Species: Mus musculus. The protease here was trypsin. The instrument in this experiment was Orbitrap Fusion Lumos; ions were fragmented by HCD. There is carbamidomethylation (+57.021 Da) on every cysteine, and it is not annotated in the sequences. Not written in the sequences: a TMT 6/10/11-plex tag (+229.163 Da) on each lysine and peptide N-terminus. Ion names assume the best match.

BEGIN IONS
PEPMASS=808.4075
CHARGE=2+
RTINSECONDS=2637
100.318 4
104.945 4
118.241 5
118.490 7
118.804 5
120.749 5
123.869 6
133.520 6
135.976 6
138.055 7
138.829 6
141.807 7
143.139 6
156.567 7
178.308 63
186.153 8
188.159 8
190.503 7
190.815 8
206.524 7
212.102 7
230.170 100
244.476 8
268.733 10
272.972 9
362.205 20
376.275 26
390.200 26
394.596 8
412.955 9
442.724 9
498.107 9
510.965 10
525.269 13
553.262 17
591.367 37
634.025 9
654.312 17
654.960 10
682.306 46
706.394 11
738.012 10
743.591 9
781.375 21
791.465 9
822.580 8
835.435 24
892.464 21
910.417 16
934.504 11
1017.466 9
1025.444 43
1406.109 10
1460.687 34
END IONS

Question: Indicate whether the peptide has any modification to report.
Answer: No, none to report.

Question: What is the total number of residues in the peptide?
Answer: The peptide is 9 residues long.

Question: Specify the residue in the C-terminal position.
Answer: Lysine, i.e. K.

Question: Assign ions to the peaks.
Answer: y1 = 376.275 | y3 = 591.367 | y4 = 706.394 | y5 = 835.435 | y6 = 934.504 | b1 = 390.200 | b2 = 553.262 | b3 = 682.306 | b4 = 781.375 | b5 = 910.417 | b6 = 1025.444 | a1 = 362.205 | a2 = 525.269 | a3 = 654.312 | tag ion = 230.170

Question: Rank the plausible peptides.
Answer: CYEVEDSQK - very strong

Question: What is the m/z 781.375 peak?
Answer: m/z 781.375 = b4; the first 4 residues (CYEV), charge 1+.